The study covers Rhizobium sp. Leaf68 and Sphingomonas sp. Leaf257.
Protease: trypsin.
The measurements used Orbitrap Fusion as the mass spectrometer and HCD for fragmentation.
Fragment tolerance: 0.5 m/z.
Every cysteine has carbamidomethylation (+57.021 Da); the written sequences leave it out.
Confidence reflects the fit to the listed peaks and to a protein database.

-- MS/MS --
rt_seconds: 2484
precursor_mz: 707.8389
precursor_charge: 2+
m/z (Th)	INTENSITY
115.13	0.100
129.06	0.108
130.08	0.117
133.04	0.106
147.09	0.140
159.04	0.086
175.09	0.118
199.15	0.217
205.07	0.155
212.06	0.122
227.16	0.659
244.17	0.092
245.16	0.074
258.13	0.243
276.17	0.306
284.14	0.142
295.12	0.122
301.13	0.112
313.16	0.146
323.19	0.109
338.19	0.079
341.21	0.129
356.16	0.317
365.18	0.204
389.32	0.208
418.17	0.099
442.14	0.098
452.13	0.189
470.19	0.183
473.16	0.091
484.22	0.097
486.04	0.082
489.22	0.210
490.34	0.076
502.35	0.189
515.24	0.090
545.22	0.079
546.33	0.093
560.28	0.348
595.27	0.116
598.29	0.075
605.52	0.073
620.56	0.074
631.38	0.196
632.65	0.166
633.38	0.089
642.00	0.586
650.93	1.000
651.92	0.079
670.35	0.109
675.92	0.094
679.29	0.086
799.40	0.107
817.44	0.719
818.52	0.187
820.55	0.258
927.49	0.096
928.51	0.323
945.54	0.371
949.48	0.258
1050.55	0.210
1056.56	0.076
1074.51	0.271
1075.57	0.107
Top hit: GGPEEQGEELIEK
Conf.: 99%
Monoisotopic mass: 1413.6624 Da; Precursor error: +0.6 ppm; Bond coverage: 10 of 12; Protein: Small ribosomal subunit protein uS5 (rpsE, A0ABU5LV92)
Fragment annotation:
| m/z | ion |
|---|---|
| 115.13 | b2+ |
| 129.06 | y1-H2O+ |
| 130.08 | y1-NH3+ |
| 147.09 | y1+ |
| 212.06 | b3+ |
| 258.13 | y2-H2O+ |
| 276.17 | y2+ |
| 313.16 | a4+ |
| 323.19 | b4-H2O+ |
| 341.21 | b4+ |
| 389.32 | y3+ |
| 442.14 | a5+ |
| 452.13 | b5-H2O+ |
| 470.19 | b5+ |
| 502.35 | y4+ |
| 598.29 | b6+ |
| 631.38 | y5+ |
| 642.00 | y11-H2O++ |
| 650.93 | y11++ |
| 799.40 | y7-H2O+ |
| 817.44 | y7+ |
| 818.52 | y7+ isotope |
| 927.49 | y8-H2O+ |
| 928.51 | y8-NH3+ |
| 945.54 | y8+ |
| 1056.56 | y9-H2O+ |
| 1074.51 | y9+ |
| 1075.57 | y9+ isotope |